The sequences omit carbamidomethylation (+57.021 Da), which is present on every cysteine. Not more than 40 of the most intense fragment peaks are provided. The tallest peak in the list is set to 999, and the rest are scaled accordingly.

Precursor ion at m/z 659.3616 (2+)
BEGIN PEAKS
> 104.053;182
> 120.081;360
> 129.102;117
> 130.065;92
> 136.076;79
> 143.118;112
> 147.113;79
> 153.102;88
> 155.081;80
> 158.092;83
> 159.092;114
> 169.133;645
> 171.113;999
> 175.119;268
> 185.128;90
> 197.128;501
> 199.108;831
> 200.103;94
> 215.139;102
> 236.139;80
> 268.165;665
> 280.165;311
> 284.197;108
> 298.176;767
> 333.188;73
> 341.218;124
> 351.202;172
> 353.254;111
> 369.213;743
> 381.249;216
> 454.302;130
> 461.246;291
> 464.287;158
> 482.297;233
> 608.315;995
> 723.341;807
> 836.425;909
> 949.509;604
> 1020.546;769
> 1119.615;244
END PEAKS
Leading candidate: TPVALLDFGASAR
Match confidence: 99%
PTMs: none; Backbone bonds with an ion: 9 of 12; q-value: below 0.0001; From protein: Phosphoribosylformylglycinamidine synthase (purL, B6EH08); Position in protein: 702-714; Organism: Aliivibrio salmonicida; Residues whose order the peaks leave open: T1-P2, G9-A10, S11-A12
Identified fragments: 120.081 (immonium F), 158.092 (y1-NH3+), 169.133 (internal-PV-CO), 171.113 (a2+), 175.119 (y1+), 185.128 (internal-AL), 197.128 (internal-PV), 199.108 (b2+), 268.165 (internal-PVA), 280.165 (b3-H2O+), 284.197 (internal-VAL), 298.176 (b3+), 333.188 (y3+), 341.218 (a4+), 351.202 (b4-H2O+), 369.213 (b4+), 381.249 (internal-PVAL), 454.302 (a5+), 461.246 (y5+), 464.287 (b5-H2O+), 482.297 (b5+), 608.315 (y6+), 723.341 (y7+), 836.425 (y8+), 949.509 (y9+), 1020.546 (y10+), 1119.615 (y11+)

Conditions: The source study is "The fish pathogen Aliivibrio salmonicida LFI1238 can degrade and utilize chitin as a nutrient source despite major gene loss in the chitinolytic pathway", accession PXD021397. Species: Aliivibrio salmonicida LFI1238. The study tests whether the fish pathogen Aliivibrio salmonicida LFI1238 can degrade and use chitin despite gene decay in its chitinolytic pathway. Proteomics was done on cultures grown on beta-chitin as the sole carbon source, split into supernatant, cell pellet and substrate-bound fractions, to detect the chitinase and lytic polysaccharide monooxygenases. The sample: strain: LFI1238; medium: minimal medium with 1% beta-chitin as sole carbon source; time: mid-exponential phase. The protease used was trypsin. Spectra were recorded on Q Exactive using HCD fragmentation.